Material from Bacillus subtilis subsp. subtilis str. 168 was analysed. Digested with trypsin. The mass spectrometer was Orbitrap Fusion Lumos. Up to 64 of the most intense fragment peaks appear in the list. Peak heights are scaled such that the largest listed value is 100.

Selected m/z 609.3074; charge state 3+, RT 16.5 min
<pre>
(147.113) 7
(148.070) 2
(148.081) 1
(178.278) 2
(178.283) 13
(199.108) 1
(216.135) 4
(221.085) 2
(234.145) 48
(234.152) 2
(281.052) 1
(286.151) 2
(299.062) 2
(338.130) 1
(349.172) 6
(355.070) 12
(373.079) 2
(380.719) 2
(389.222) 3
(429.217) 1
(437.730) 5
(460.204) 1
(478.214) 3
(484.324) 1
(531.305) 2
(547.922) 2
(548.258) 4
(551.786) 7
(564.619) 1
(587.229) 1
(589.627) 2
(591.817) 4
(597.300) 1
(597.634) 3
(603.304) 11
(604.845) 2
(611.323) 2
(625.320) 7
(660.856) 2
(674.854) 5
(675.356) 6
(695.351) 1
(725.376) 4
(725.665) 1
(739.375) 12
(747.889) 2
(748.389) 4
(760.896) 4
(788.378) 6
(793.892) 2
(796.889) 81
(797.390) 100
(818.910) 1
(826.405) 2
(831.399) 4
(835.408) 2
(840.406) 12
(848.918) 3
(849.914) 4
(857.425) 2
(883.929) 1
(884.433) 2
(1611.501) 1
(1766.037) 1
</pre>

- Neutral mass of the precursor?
  1824.900 Da, found by subtracting 1.00728 from the m/z and multiplying the difference by 3.

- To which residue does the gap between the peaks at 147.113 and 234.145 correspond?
  The separation is 87.032, consistent with serine (S) at residue mass 87.032.

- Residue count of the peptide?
  Its length is 15 residues.

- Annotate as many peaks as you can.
  y1+ +K = 147.11; y2+ +S = 234.15; y3+ +D = 349.17; y4+ +E = 478.21; y14++ = 835.41; b2+ +RE = 286.15; b7++ = 437.73; b9++ +VE = 551.79; b10++ +F = 625.32; b11++ +V = 674.85; b12++ +E = 739.38; b13++ +D = 796.89; b14++ +S = 840.41; y2-H2O+ = 216.14; y4-H2O+ = 460.20; y14-H2O++ = 826.41; b7-NH3+ = 857.43; b7-NH3++ = 429.22; b13-NH3++ = 788.38; b14-H2O++ = 831.40; prec-H2O+++ = 603.30; b11++ 13C = 675.36; b13++ 13C = 797.39

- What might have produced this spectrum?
  REGFIRDVEFVEDSK - 99%